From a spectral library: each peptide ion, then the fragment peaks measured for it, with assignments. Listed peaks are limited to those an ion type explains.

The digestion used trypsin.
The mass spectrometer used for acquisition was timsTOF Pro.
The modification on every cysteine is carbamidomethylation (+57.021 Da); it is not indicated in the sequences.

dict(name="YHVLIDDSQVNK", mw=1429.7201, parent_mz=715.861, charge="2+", productMz=[301.1245, 400.1934, 634.3284, 690.3427, 706.8493, 805.3683, 856.4149, 918.4413, 1031.5332, 1130.5970], abundance=[84.7, 100.0, 40.6, 31.3, 15.4, 12.9, 12.3, 36.9, 52.9, 50.7], annotation=["b2", "b3", "y11++", "y6", "precursor-H2O++", "y7", "b7", "y8", "y9", "y10"])
How sure: near certain, 99%

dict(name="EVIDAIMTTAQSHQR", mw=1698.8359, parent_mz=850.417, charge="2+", productMz=[300.1534, 303.1715, 324.1881, 328.1823, 342.1973, 439.2145, 457.2244, 500.2650, 510.2485, 527.2621, 528.2610, 530.2480, 586.7881, 613.3480, 622.3091, 622.8115, 623.3266, 641.3434, 655.3195, 679.8206, 726.3536, 736.3621, 772.3809, 785.8973, 827.4054, 841.4108, 841.9117, 873.4236, 928.4512, 1042.4739, 1059.4888, 1172.5734, 1243.5831, 1243.6187, 1358.6339, 1471.7222], abundance=[10.4, 8.3, 7.7, 4.0, 4.1, 18.0, 25.1, 19.2, 16.8, 24.1, 63.8, 5.2, 3.6, 10.0, 14.5, 15.9, 17.1, 54.0, 38.3, 9.5, 51.0, 28.9, 17.8, 6.8, 52.3, 29.2, 34.0, 5.5, 59.3, 9.2, 100.0, 28.7, 3.6, 10.0, 16.7, 3.9], annotation=["int(IDA)", "y2", "b3-H2O", "int(VID)", "b3", "b4-H2O", "b4", "a5", "b5-H2O", "y4", "b5", "y9++", "y10++", "a6", "y11++", "y11++ isotope", "b6-H2O", "b6", "y5", "y12++", "y6", "y13++", "b7", "y14++", "y7", "precursor-H2O++", "precursor-NH3++", "b8", "y8", "y9-NH3", "y9", "y10", "b12-NH3", "y11", "y12", "y13"])
How sure: near certain, 99%